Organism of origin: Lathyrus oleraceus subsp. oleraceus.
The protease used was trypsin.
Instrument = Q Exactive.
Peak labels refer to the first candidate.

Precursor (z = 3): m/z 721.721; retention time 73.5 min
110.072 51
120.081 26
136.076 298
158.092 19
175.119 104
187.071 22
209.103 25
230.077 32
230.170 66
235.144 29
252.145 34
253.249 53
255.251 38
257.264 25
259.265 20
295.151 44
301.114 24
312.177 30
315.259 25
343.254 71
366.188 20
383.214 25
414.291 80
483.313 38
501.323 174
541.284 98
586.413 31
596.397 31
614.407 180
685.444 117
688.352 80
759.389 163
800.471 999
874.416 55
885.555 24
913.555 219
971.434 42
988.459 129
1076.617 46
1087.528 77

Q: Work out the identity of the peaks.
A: 800.471 [b6], 136.076 [imm Y], 913.555 [b7], 614.407 [b4], 501.323 [b3], 759.389 [y7], 988.459 [y9], 685.444 [b5], 175.119 [y1], 541.284 [y5], 688.352 [y6], 414.291 [b2], 1087.528 [y10], 343.254 [b1], 230.170 [intact tag], 874.416 [y8], 110.072 [imm H], 1076.617 [b8], 295.151 [y2-NH3], 971.434 [y9-NH3], 483.313 [b3-H2O], 230.077 [internal-ND], 596.397 [b4-H2O], 586.413 [a4], 312.177 [y2], 120.081 [imm F], 315.259 [a1], 209.103 [internal-AH], 383.214 [y3], 885.555 [a7], 301.114 [internal-NDA], 187.071 [internal-AD], 366.188 [y3-NH3], 158.092 [y1-NH3]

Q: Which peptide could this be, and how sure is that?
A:
1. [TMT6plex]-LASLADLYVNDAFGTAHR 99%

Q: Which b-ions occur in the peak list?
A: b1, b2, b3, b4, b5, b6, b7 and b8.